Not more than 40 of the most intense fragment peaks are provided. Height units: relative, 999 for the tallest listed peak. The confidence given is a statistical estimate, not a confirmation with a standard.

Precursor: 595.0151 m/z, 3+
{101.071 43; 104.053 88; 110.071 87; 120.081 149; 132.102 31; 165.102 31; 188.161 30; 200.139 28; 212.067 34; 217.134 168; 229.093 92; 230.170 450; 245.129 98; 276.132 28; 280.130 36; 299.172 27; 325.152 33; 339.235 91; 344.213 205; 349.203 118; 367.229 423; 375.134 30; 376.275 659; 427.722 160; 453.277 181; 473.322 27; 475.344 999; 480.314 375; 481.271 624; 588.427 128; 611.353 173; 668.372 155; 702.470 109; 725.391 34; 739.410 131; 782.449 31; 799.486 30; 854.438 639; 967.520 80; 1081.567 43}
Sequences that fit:
  [TMT6plex]-HLMGADLNNIVK[TMT6plex]: high
Elemental formula: C73[13C]8H137N19[15N]2O21S
Calculated monoisotopic mass: 1782.0228 Da
Precursor error: +0.4 ppm
Intensity explained: 72%
Backbone bonds with an ion: 11 of 11
Source protein: Mitogen-activated protein kinase 14 (MAPK14, Q16539)
Location: 107-118
Protein's organism: Homo sapiens
Termini: one end was not made by the enzyme
What each peak is: 104.053 (imm(M)), 110.071 (imm(H)), 229.093 (internal NN), 230.170 (cleaved tag), 339.235 (a1), 367.229 (b1), 375.134 (internal MGAD), 376.275 (y1), 427.722 (b6^2), 475.344 (y2), 480.314 (b2), 588.427 (y3), 611.353 (b3), 668.372 (b4), 702.470 (y4), 739.410 (b5), 799.486 (y5-NH3), 854.438 (b6), 967.520 (b7), 1081.567 (b8)

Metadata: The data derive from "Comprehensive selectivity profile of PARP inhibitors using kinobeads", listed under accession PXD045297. The sample under study is from Homo sapiens. Recorded for this sample: material: lysate mix of HEK293, K-562, HepG2 cells and placenta; method: kinobeads pull-down, TMT labelled. The protein sample was treated with trypsin for digestion.